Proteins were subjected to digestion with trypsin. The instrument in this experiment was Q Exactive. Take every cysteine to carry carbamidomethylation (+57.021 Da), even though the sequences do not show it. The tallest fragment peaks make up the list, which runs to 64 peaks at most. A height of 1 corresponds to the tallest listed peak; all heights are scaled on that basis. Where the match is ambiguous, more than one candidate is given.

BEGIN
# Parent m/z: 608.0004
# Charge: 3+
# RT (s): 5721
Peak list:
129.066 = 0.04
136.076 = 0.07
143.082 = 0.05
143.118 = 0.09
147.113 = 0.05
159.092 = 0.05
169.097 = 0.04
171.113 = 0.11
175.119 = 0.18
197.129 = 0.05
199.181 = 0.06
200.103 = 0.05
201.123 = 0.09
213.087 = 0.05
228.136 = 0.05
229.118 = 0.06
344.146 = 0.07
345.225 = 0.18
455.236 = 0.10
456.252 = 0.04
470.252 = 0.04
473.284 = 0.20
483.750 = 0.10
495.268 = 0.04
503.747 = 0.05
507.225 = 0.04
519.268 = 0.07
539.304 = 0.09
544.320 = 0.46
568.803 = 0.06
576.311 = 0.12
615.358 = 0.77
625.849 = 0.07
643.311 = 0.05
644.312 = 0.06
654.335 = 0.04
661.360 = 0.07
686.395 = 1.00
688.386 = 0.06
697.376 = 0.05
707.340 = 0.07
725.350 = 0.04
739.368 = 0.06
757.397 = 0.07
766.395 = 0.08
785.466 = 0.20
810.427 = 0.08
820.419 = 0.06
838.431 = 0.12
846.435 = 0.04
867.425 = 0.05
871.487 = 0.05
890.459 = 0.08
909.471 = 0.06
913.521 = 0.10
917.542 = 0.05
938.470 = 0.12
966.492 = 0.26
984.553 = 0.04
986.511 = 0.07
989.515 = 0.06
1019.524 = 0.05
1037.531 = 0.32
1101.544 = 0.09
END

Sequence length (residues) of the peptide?
It contains 18 residues.

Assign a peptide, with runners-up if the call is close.
VPYYTTLAGAVAAAQGIR
Confidence: 98%

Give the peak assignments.
175.119 -> y1, 345.225 -> y3, 473.284 -> y4, 544.320 -> y5, 615.358 -> y6, 686.395 -> y7, 785.466 -> y8, 913.521 -> y10, 984.553 -> y11, 197.129 -> b2, 725.350 -> b6, 838.431 -> b7, 909.471 -> b8, 966.492 -> b9, 1037.531 -> b10, 456.252 -> y4-NH3, 707.340 -> b6-H2O, 820.419 -> b7-H2O, 1019.524 -> b10-H2O, 129.066 -> internal-AG, 143.082 -> internal-AA, 143.118 -> internal-AV-CO, 171.113 -> internal-AV, 200.103 -> internal-AQ, 228.136 -> internal-GAV, 739.368 -> internal-PYYTTL, 136.076 -> imm. Y